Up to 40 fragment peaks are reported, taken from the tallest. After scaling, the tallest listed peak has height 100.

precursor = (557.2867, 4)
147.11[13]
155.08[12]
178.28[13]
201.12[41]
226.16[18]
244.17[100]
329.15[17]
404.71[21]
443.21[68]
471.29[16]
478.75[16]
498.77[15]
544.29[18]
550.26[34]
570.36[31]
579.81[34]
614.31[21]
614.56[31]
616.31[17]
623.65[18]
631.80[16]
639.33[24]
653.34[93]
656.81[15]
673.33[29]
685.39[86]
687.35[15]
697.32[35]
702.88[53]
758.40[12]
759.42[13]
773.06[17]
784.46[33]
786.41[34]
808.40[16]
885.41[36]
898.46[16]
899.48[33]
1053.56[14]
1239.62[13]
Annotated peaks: y1 +K 147.11; y10++ 544.29; y11++ +A 579.81; y12++ +F 653.34; y13++ +V 702.88; y14++ +L 759.42; y16++ +DY 898.46
Likeliest peptide: IWMDYLVFANNRAAGSRNK 90%
PTMs: none | Chemical formula: C99H152N30O27S | Theoretical neutral mass: 2225.1164 Da | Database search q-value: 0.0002 | Neutral mass: 2225.118 Da | Order taken from the database: I1-M3, D4-Y5, N10-N18

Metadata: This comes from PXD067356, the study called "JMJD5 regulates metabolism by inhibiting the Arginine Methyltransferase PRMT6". The study's record names Homo sapiens and Mus musculus. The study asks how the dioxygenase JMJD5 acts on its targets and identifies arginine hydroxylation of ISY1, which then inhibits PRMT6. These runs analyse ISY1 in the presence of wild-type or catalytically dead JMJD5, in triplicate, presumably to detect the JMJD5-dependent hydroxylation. The sample: genotype: JMJD5 wild type. Protein cleavage by trypsin. Acquired on Orbitrap Fusion Lumos with HCD.